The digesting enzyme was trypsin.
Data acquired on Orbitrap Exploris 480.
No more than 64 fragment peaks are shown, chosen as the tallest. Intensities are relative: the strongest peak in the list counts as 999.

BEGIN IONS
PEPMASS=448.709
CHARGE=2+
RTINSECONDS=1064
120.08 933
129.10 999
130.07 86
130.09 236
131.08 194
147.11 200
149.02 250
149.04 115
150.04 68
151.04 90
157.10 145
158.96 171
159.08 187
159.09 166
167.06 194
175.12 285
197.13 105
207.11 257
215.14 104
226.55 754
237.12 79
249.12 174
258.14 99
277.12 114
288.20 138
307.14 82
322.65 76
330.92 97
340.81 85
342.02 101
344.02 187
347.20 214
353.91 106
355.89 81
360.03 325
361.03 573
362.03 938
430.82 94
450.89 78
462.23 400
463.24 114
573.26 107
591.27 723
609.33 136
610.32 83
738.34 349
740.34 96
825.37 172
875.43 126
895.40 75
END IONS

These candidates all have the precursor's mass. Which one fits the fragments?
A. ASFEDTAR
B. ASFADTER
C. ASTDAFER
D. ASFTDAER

A, which is ASFEDTAR. The matched b and y ions number 7 for A, 5 for B, 4 for C and 5 for D.

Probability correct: 99%
Marked peaks: y1+ at 175.12; y3+ at 347.20; y4+ at 462.23; y5+ at 591.27; y6+ at 738.34; y7+ at 825.37; b2+ at 159.08; y5-H2O+ at 573.26; a2+ at 131.08; F immonium at 120.08